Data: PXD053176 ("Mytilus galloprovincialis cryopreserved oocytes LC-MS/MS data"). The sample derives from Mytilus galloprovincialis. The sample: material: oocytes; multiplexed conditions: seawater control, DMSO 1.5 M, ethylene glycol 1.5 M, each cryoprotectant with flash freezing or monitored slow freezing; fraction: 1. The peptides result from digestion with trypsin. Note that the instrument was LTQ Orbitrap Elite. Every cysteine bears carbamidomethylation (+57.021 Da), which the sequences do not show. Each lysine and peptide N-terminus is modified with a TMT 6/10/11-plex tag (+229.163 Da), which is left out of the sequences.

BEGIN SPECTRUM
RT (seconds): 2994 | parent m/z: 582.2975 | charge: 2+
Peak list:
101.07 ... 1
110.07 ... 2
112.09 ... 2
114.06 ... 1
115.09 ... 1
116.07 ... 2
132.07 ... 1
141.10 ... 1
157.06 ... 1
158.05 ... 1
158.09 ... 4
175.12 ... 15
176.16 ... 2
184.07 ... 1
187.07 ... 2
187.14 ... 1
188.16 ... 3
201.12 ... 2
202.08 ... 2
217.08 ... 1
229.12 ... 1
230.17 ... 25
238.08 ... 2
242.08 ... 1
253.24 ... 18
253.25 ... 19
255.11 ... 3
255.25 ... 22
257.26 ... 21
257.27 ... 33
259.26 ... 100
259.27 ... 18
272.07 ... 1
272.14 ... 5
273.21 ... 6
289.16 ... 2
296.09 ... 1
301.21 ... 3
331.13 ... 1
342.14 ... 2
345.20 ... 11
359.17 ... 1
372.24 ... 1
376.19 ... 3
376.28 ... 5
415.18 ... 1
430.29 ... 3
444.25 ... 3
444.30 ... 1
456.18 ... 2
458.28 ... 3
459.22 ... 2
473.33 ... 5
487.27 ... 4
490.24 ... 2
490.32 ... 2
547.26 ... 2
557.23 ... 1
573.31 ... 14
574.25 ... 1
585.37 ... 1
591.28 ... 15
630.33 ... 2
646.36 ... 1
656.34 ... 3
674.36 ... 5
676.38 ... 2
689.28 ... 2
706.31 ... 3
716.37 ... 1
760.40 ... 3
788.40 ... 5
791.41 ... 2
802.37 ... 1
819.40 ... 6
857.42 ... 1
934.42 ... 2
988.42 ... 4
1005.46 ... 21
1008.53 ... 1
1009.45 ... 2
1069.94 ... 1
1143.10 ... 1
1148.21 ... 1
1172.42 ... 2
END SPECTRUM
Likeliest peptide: DIDTNSNR
Probability: 0.99
Mods: only the fixed ones; Elemental formula: C43[13C]4H79N14[15N]O19; Calculated monoisotopic mass: 1162.5781 Da; Intensity explained: 28%; Precursor neutral mass: 1162.580 Da; Residues the ladder does not order: none
Assigned peaks: 112.09 -> Imm-R-NH3 | 158.09 -> y1-NH3 | 175.12 -> y1 | 230.17 -> tag ion | 272.14 -> y2-NH3 | 289.16 -> y2 | 331.13 -> int DTN | 345.20 -> b1 | 359.17 -> y3-NH3 | 376.19 -> y3 | 430.29 -> a2 | 458.28 -> b2 | 490.24 -> y4 | 573.31 -> b3 | 574.25 -> y5-NH3 | 591.28 -> y5 | 656.34 -> b4-H2O | 674.36 -> b4 | 689.28 -> y6-NH3 | 706.31 -> y6 | 760.40 -> a5 | 788.40 -> b5 | 802.37 -> y7-NH3 | 819.40 -> y7 | 857.42 -> b6-H2O